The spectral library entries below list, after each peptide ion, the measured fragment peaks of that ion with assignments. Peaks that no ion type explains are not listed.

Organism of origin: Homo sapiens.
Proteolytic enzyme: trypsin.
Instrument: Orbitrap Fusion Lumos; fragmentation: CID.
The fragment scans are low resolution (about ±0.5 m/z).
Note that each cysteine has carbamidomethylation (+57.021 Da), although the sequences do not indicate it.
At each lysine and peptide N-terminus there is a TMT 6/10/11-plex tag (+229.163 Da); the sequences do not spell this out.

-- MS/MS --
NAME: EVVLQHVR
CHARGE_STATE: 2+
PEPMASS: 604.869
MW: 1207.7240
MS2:
359.10 ... 18 b1
411.12 ... 7 y3
430.41 ... 6 a2
458.25 ... 8 b2
468.35 ... 47 b6^2
517.95 ... 38 b7^2
539.35 ... 12 b3-H2O or y4
557.33 ... 22 b3
558.35 ... 6 b3 isotope
596.06 ... 100 prec-H2O^2
652.33 ... 18 y5
670.52 ... 10 b4
751.51 ... 7 y6
798.63 ... 40 b5
799.49 ... 8 b5 isotope
850.50 ... 26 y7
935.52 ... 9 b6
1034.61 ... 25 b7
1035.59 ... 11 b7 isotope
ID confidence: confident

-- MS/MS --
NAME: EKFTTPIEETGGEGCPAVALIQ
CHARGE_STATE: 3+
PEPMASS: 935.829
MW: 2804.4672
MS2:
444.19 ... 6 y4
711.50 ... 7 y7
968.16 ... 8 b14^2
1048.26 ... 44 b15^2
1132.29 ... 10 b17^2
1181.93 ... 63 b18^2
1217.46 ... 60 b19^2
1274.02 ... 100 b20^2
1330.61 ... 80 b21^2
ID confidence: confident